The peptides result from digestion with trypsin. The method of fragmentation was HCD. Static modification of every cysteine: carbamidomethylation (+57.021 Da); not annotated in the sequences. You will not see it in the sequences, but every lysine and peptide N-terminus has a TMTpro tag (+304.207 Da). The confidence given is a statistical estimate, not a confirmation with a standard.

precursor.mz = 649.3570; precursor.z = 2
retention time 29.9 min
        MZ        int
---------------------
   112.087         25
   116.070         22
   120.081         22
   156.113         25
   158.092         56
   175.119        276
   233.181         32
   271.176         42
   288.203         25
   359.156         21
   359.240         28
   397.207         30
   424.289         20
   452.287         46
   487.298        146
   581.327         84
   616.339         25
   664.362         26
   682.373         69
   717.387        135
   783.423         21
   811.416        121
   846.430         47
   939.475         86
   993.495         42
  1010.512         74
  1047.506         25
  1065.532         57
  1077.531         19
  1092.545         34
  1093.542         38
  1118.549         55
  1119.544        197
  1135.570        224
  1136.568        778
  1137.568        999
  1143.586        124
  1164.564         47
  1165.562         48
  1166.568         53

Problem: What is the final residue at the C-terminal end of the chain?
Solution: R (arginine).

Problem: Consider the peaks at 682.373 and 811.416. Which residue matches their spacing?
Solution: For a gap of 129.043, the match is glutamate (E), with residue mass 129.043.

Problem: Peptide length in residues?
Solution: Residues: 8.

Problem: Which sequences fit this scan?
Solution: FETEQALR [0.99]

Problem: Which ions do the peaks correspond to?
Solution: 175.119 -> y1+; 288.203 -> y2+; 359.240 -> y3+; 487.298 -> y4+; 616.339 -> y5+; 717.387 -> y6+; 846.430 -> y7+; 452.287 -> b1+; 581.327 -> b2+; 682.373 -> b3+; 811.416 -> b4+; 939.475 -> b5+; 1010.512 -> b6+; 158.092 -> y1-NH3+; 271.176 -> y2-NH3+; 664.362 -> b3-H2O+; 424.289 -> a1+; 783.423 -> a4+; 359.156 -> int(TEQ); 112.087 -> imm R-NH3; 120.081 -> imm F

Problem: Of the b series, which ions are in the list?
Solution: b1, b2, b3, b4, b5 and b6.

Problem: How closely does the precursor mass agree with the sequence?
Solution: The error is -0.3 ppm, given a calculated m/z of 649.3572.

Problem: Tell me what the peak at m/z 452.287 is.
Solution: mz=452.287; ion=b1+; description=the first residue (F), charge 1+